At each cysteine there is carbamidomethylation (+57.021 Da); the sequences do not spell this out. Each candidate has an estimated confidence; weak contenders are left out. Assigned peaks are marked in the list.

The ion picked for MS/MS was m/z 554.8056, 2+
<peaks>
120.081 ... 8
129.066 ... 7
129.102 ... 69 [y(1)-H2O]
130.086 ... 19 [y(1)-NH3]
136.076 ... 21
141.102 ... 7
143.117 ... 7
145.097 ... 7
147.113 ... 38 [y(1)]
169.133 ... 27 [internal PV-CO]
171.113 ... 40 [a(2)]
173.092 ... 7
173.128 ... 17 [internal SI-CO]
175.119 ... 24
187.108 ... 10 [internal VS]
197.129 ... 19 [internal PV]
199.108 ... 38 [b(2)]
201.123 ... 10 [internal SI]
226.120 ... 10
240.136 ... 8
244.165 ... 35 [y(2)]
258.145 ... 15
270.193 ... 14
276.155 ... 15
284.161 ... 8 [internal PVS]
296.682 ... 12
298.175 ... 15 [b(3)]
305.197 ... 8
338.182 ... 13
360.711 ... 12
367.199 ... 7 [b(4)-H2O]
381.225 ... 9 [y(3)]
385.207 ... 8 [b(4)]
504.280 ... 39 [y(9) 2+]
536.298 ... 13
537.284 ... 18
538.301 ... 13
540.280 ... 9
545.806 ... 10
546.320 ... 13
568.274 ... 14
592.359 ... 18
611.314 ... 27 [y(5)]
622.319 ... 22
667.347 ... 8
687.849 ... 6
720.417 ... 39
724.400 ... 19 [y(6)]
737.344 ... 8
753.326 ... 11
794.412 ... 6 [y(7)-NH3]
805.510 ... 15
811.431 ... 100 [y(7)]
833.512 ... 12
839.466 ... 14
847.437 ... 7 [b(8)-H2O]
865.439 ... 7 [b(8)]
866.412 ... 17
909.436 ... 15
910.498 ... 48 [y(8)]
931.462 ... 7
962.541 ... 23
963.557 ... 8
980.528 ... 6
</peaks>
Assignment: TPVSITEHPK
Conf.: secure
Close rivals: nothing close
Modifications: none; Theoretical neutral mass: 1107.5924 Da; Backbone bonds with an ion: 8 of 9; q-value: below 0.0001; From protein: Cytoplasmic dynein 1 heavy chain 1 (DYNC1H1, Q14204); Position in protein: 1688-1697; Neutral mass: 1107.597 Da; Residues the ladder does not order: T6-E7
Likely co-fragmented peptide: RLPPQQIEK, charge 2, m/z 554.83; its peaks: b(2) = 270.19; y(2) = 276.16; b(5) = 592.36; b(6) = 720.42; y(7) = 839.47; b(8) = 962.54

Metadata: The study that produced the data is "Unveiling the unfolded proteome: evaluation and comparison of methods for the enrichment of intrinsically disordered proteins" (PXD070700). Material from Homo sapiens was analysed. Experimental condition: strain: MDA-MB-231; material: cells; health: breast adenocarcinoma; medium: DMEM with 10% fetal bovine serum. The protease here was trypsin. Spectra were recorded on Orbitrap Exploris 240 using HCD fragmentation.